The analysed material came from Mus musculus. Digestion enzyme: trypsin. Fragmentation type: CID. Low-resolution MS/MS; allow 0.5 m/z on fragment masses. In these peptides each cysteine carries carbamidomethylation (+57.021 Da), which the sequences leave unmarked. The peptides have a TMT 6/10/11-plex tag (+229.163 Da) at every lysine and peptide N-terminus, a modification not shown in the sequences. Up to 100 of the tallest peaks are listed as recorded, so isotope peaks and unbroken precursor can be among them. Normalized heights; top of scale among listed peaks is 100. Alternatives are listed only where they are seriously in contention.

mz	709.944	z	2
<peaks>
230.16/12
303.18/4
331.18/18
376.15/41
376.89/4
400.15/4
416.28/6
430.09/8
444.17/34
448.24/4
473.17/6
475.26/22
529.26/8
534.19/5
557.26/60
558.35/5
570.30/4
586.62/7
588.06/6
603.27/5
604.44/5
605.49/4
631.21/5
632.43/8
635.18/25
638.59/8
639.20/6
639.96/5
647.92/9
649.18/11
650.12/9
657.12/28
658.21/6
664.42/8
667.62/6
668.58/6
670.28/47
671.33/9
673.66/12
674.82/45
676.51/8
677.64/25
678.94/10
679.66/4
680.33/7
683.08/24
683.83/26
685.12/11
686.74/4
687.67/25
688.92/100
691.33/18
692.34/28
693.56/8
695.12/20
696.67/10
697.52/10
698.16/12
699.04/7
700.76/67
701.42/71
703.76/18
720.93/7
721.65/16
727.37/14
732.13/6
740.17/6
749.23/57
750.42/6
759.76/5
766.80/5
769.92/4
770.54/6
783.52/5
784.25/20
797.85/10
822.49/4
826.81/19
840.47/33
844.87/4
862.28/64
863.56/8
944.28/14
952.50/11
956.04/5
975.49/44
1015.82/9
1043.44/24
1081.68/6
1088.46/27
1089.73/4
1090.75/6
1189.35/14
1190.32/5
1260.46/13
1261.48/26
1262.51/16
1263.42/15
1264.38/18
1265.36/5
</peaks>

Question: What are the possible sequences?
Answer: TLLLNCVK
Estimated probability: 99%

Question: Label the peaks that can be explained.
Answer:
| m/z | ion |
|---|---|
| 700.76 | precursor-H2O++ |
| 862.28 | y5+ |
| 557.26 | b3+ |
| 749.23 | y4+ |
| 670.28 | b4+ |
| 975.49 | y6+ |
| 376.15 | y1+ |
| 444.17 | b2+ |
| 1088.46 | y7+ |
| 635.18 | y3+ |
| 1043.44 | b7+ |
| 475.26 | y2+ |
| 784.25 | b5+ |
| 331.18 | b1+ |
| 944.28 | b6+ |
| 671.33 | b4+ M+1 |
| 529.26 | a3+ |
| 732.13 | y4-NH3+ |
| 750.42 | y4+ M+1 |
| 416.28 | a2+ |
| 558.35 | b3+ M+1 |
| 303.18 | a1+ |

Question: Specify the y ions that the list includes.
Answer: y1, y2, y3, y4, y5, y6 and y7.

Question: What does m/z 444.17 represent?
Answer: m/z 444.17 = b2+; the first 2 residues (TL), charge 1+.

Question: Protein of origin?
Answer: Erythroid differentiation-related factor 1 (Edrf1, Q6GQV7), residues 483 to 490.